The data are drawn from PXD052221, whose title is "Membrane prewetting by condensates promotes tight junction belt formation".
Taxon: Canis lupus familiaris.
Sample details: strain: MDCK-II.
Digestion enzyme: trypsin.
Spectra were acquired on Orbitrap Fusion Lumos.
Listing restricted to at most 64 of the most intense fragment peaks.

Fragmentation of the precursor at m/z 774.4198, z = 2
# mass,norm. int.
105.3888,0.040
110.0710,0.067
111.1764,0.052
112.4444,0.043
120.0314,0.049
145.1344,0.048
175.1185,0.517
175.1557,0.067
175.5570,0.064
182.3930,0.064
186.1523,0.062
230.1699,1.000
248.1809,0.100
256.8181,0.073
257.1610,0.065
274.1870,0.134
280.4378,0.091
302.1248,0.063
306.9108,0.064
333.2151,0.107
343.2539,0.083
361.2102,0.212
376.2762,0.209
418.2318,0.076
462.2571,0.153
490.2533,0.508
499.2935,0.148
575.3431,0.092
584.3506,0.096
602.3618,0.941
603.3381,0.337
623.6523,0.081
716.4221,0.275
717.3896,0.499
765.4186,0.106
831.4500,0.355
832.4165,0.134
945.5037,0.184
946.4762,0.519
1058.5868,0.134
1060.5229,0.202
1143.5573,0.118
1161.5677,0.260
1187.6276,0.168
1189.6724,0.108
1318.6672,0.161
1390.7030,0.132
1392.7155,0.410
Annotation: 175.1185: y1; 274.1870: y2; 602.3618: y5; 717.3896: y6; 832.4165: y7; 945.5037: y8; 1058.5868: y9; 1187.6276: y10; 361.2102: b1; 490.2533: b2; 603.3381: b3; 716.4221: b4; 831.4500: b5; 946.4762: b6; 1060.5229: b7; 1161.5677: b8; 257.1610: y2-17; 584.3506: y5-18; 1143.5573: b8-18; 333.2151: a1; 462.2571: a2; 575.3431: a3; 765.4186: precursor-18^2; 230.1699: whole tag
Rank 1: (+229.16)-MELIDDNTIVR
Match confidence: almost certain, 99%
Molecular formula: C63[13C]4H115N16[15N]O22S
Calculated mass: 1546.8228 Da
Matched intensity: 75%
Bond coverage: 10 of 10
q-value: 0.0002
From protein: Epithelial splicing regulatory protein 1 (ESRP1, A0A8C0RRD7)
Position in protein: 218-228
Protein's organism: Canis lupus
Order taken from the database: none